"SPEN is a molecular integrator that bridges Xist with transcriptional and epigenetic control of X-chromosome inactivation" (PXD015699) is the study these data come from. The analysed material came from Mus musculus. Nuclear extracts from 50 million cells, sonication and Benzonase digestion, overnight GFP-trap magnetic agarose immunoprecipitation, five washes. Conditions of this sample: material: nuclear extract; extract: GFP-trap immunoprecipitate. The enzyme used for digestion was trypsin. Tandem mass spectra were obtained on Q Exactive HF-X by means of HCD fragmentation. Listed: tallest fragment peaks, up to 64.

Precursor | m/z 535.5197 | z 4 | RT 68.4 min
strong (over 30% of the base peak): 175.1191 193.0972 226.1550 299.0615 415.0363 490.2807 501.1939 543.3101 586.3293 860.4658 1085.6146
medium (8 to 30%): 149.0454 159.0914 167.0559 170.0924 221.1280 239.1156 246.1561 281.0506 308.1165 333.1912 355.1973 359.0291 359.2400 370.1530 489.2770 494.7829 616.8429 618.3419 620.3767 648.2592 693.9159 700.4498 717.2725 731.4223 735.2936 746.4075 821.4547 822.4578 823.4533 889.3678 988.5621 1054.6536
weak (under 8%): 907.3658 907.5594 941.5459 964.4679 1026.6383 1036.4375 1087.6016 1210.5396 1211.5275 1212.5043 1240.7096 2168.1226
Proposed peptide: HTMMFSATFPKEIQMLAR
Certainty: 0.99
PTMs: none | Precursor mass error: +1.0 ppm | Intensity explained: 50% | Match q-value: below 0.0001 | Measured neutral mass: 2138.050 Da | Order not shown by the fragments: H1-T2, A7-T8
Identified fragments: 175.1191 -> y1, 246.1561 -> y2, 359.2400 -> y3, 490.2807 -> y4, 618.3419 -> y5, 731.4223 -> y6, 860.4658 -> y7, 988.5621 -> y8, 494.7829 -> y8++, 1085.6146 -> y9, 543.3101 -> y9++, 616.8429 -> y10++, 746.4075 -> y13++, 239.1156 -> b2, 370.1530 -> b3, 501.1939 -> b4, 648.2592 -> b5, 735.2936 -> b6, 889.3678 -> b8-H2O, 1036.4375 -> b9-H2O, 226.1550 -> int. PK, 355.1973 -> int. PKE